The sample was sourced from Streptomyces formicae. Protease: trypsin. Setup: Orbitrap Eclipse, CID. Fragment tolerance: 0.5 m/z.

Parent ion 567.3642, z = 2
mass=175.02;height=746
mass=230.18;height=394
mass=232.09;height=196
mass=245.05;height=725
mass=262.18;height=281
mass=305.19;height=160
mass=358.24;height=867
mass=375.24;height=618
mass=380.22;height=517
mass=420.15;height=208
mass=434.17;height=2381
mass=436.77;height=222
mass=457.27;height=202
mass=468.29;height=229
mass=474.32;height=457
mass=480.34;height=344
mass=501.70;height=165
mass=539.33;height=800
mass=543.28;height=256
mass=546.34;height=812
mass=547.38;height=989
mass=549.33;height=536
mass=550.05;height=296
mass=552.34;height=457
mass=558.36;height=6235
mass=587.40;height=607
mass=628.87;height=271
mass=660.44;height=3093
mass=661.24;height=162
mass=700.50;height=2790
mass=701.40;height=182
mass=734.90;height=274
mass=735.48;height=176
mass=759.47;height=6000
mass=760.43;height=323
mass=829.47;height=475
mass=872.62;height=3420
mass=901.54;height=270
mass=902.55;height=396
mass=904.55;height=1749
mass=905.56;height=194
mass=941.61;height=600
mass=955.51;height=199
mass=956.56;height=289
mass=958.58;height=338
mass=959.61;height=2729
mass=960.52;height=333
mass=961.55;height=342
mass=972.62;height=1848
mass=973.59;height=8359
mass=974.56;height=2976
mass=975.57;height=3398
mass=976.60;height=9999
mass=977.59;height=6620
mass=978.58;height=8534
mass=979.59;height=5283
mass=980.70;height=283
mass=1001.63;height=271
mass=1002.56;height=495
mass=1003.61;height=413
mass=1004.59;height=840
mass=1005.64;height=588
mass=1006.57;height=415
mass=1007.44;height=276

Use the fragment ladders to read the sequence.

The precursor sits at m/z 567.3642 with charge 2+, so the neutral mass is 1132.714 Da.

Reading from the C-terminal end, the y series starts at water plus a proton (19.018):
y1 175.02: +156.00 = R
y2 262.18: +87.16 = S
y3 375.24: +113.06 = L/I
y4 474.32: +99.08 = V
y5 587.40: +113.08 = L/I
y6 700.50: +113.10 = L/I
From the last y ion up to MH+: 433.22 = E with the terminal +304.21

Reading the b ions from the N-terminus, with a proton (1.007) as the start:
b1 434.17: +433.16 = E with the terminal +304.21
b2 547.38: +113.21 = L/I
b3 660.44: +113.06 = L/I
b4 759.47: +99.03 = V
b5 872.62: +113.15 = L/I
b6 959.61: +86.99 = S
The whole peptide (MH+ - H2O) lies 156.10 above the last b ion, matching R

Peptide matched to the spectrum: (tmtpro)-ELLVLSR, computed mass 1132.714 Da. These steps cannot tell L from I.

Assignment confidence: very high, 99%
Annotated peaks: y(1) at 175.02, y(2)-NH3 at 245.05, y(2) at 262.18, y(3)-NH3 at 358.24, y(3) at 375.24, b(1) at 434.17, y(4)-NH3 at 457.27, y(4) at 474.32, b(2) at 547.38, parent-H2O++ at 558.36, y(5) at 587.40, b(3) at 660.44, b(3) M+1 at 661.24, y(6) at 700.50, y(6) M+1 at 701.40, b(4) at 759.47, b(4) M+1 at 760.43, b(5) at 872.62, b(6)-H2O at 941.61, b(6) at 959.61, b(6) M+1 at 960.52